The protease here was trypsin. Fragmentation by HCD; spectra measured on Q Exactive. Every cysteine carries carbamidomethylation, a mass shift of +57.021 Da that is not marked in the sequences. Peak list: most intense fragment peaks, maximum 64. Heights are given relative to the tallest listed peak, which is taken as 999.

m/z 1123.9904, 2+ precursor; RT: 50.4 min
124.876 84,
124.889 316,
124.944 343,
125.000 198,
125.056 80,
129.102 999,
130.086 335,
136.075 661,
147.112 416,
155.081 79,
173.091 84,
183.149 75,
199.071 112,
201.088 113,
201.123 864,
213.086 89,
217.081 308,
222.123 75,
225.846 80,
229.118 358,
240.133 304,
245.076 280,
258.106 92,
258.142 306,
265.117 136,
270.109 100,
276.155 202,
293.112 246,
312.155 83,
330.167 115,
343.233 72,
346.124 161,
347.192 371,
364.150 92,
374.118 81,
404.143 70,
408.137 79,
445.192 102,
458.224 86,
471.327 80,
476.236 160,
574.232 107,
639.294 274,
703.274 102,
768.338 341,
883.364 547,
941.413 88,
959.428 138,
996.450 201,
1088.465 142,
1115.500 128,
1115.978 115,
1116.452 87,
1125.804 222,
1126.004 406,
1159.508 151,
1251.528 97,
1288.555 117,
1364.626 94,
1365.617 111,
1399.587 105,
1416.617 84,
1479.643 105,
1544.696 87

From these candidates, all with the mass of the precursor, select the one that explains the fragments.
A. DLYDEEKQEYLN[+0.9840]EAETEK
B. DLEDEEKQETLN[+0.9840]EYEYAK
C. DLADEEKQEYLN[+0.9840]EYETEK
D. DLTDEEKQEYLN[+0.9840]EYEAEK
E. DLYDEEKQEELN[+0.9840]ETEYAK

D, peptide DLTDEEKQEYLN[+0.9840]EYEAEK. Matching the b and y ions to the spectrum gives 3 for A, 3 for B, 3 for C, 22 for D and 2 for E.

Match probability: 99%
Peak annotations: 147.11 (y1), 276.16 (y2), 347.19 (y3), 476.24 (y4), 639.29 (y5), 768.34 (y6), 883.36 (y7), 996.45 (y8), 1159.51 (y9), 1288.56 (y10), 1416.62 (y11), 1544.70 (y12), 229.12 (b2), 330.17 (b3), 445.19 (b4), 574.23 (b5), 703.27 (b6), 959.43 (b8), 1088.47 (b9), 1251.53 (b10), 1364.63 (b11), 1479.64 (b12), 129.10 (y1-H2O), 130.09 (y1-NH3), 258.14 (y2-H2O), 458.22 (y4-H2O), 1399.59 (y11-NH3), 312.16 (b3-H2O), 941.41 (b8-H2O), 201.12 (a2), 173.09 (internal-EA-CO), 199.07 (internal-TD-H2O), 201.09 (internal-EA), 217.08 (internal-TD), 245.08 (internal-DE), 258.11 (internal-QE), 265.12 (internal-EY-CO), 293.11 (internal-EY), 346.12 (internal-TDE), 364.15 (internal-YEA), 374.12 (internal-DEE), 408.14 (internal-N[+0.9840]EY), 136.08 (Imm-Y)